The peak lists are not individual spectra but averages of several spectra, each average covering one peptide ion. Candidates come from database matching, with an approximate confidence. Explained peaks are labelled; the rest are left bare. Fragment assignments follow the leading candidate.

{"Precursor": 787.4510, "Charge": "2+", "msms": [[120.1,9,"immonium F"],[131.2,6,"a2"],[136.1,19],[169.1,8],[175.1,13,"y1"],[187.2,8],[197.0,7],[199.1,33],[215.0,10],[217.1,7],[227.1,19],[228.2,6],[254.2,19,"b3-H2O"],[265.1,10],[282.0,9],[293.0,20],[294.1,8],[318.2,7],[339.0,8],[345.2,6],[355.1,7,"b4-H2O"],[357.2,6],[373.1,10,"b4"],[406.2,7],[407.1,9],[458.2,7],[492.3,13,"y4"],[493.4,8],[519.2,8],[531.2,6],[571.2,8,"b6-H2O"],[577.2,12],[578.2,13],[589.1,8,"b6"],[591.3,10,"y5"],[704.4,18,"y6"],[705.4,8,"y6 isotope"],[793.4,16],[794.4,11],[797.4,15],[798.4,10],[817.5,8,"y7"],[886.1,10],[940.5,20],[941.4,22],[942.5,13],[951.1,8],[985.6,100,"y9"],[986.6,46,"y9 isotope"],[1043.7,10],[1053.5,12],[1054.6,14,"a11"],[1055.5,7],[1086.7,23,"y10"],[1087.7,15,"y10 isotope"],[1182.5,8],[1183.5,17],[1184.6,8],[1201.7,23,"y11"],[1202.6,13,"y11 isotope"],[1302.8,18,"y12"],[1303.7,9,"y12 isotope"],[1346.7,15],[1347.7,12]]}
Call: GTLTDTPAILVFVAR
Estimated confidence: 99%
Mods: none
Chemical formula: C72H120N18O21
Intensity explained: 46%
Residues whose order the peaks leave open: G1-L3, P7-A8, F12-A14

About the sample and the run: The sample originates from Zea mays. Fragmentation = HCD. Expect fragment mass errors of up to 0.5 m/z.